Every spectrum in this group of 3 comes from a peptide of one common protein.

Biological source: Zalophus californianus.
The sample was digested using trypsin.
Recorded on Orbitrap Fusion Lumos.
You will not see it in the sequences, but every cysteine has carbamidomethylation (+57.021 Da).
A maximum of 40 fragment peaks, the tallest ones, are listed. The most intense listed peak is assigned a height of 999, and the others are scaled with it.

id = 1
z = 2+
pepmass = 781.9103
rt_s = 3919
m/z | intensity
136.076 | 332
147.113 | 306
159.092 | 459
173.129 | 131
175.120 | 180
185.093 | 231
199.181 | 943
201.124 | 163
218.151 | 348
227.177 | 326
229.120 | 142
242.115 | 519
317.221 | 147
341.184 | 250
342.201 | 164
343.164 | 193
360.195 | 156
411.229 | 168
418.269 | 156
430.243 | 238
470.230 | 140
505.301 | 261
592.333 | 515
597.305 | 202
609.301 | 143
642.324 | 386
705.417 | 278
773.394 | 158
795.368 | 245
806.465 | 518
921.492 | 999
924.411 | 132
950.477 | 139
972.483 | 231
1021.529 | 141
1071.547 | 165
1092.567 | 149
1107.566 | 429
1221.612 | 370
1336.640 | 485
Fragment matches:
m/z 147.11: y1 +K
m/z 218.15: y2 +A
m/z 317.22: y3 +V
m/z 418.27: y4 +T
m/z 505.30: y5 +S
m/z 592.33: y6 +S
m/z 705.42: y7 +L
m/z 806.47: y8 +T
m/z 921.49: y9 +D
m/z 1107.57: y10 +W
m/z 1221.61: y11 +N
m/z 1336.64: y12 +D
m/z 227.18: b2 +LL
m/z 342.20: b3 +D
m/z 642.32: b5 +NW
m/z 201.12: y2-NH3
m/z 199.18: a2
m/z 773.39: prec-NH3 2+
m/z 229.12: internal LD
m/z 343.16: internal LDN
m/z 159.09: imm. W
Best match: LLDNWDTLSSTVAK (prob. 0.99)

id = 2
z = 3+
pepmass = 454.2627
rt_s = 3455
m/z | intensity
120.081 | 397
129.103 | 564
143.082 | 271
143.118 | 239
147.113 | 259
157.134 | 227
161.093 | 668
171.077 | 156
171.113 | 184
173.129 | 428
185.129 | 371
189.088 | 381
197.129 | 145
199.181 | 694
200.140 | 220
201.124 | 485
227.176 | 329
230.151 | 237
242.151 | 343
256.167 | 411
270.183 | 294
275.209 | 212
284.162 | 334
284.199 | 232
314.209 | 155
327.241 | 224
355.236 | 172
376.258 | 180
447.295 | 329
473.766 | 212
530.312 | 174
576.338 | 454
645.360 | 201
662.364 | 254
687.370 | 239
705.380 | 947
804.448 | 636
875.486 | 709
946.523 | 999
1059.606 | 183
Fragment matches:
m/z 147.11: y1 +K
m/z 275.21: y2 +K
m/z 376.26: y3 +T
m/z 447.30: y4 +A
m/z 576.34: y5 +E
m/z 705.38: y6 +E
m/z 804.45: y7 +V
m/z 875.49: y8 +A
m/z 946.52: y9 +A
m/z 473.77: y9 2+
m/z 1059.61: y10 +L
m/z 530.31: y10 2+
m/z 189.09: b2 +TS
m/z 129.10: y1-H2O
m/z 687.37: y6-H2O
m/z 171.08: b2-H2O
m/z 284.16: b3-H2O
m/z 161.09: a2
m/z 143.08: internal AA
m/z 143.12: internal AV-CO
m/z 157.13: internal LA-CO
m/z 171.11: internal AV
m/z 173.13: internal SL-CO
m/z 185.13: internal LA
m/z 199.18: internal LL-CO
m/z 201.12: internal SL
m/z 227.18: internal LL
m/z 230.15: internal TK
m/z 242.15: internal AAV
m/z 256.17: internal LAA
m/z 314.21: internal SLL
m/z 355.24: internal LAAV
Best match: TSLLAAVEEATKK (prob. 0.99)

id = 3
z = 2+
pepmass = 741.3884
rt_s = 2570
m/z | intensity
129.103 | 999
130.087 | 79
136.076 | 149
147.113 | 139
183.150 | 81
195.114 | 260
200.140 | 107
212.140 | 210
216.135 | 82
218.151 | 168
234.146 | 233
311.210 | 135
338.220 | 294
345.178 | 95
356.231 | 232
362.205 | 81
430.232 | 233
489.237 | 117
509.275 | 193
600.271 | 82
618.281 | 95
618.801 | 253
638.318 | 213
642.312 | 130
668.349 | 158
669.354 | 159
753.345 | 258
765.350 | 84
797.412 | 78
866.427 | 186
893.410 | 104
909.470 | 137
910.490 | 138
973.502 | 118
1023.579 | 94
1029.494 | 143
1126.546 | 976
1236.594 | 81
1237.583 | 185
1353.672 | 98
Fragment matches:
m/z 147.11: y1 +K
m/z 234.15: y2 +S
m/z 362.21: y3 +Q
m/z 509.28: y4 +F
m/z 638.32: y5 +E
m/z 753.35: y6 +D
m/z 866.43: y7 +L
m/z 1029.49: y8 +Y
m/z 1126.55: y9 +P
m/z 1353.67: y11 +VQ
m/z 356.23: b3 +KVQ
m/z 973.50: b8
m/z 129.10: y1-H2O
m/z 130.09: y1-NH3
m/z 216.14: y2-H2O
m/z 345.18: y3-NH3
m/z 1236.59: y10-H2O
m/z 1237.58: y10-NH3
m/z 618.80: y10-H2O 2+
m/z 338.22: b3-H2O
m/z 489.24: internal PYLD
m/z 618.28: internal PYLDE
m/z 765.35: internal PYLDEF
m/z 136.08: imm. Y
Best match: KVQPYLDEFQSK (prob. 0.99)

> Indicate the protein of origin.
Apolipoprotein A-I (APOA1, A0A6J2BWZ3).

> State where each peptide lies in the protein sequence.
LLDNWDTLSSTVAK (69-82), KVQPYLDEFQSK (119-130), TSLLAAVEEATKK (250-262).

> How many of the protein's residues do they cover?
Sequence coverage: 39/266 residues, 15%.